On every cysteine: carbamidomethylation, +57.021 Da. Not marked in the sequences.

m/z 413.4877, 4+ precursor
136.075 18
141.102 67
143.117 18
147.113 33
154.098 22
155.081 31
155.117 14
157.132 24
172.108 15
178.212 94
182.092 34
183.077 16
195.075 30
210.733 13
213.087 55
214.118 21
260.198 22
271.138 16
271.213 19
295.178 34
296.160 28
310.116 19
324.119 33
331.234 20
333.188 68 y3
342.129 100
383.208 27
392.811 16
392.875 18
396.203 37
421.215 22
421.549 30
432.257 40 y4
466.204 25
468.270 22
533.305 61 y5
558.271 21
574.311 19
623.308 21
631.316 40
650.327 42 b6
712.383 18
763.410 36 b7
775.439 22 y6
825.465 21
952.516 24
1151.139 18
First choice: LQHAAELIK[+114.0429]TVASR (prob. 0.90)
Calculated mass: 1649.9213 Da; Precursor error: +0.2 ppm; Share of listed intensity explained: 19%; Cleavages seen: 6 of 13; From protein: Programmed cell death 6-interacting protein (PDCD6IP, Q8WUM4); Residues: 277-290; Order not fixed by the main ion series: L1-E6, A12-R14

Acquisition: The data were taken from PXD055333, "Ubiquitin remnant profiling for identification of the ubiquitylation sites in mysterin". The sample comes from Homo sapiens. The sample: strain: HEK293T; material: cells; genotype: mysterin RING finger mutant (H4014N) overexpression; extract: K-ε-GG ubiquitin remnant peptide enrichment. Proteins were proteolysed with trypsin. MS2 spectra: HCD, acquired on Orbitrap Fusion Lumos.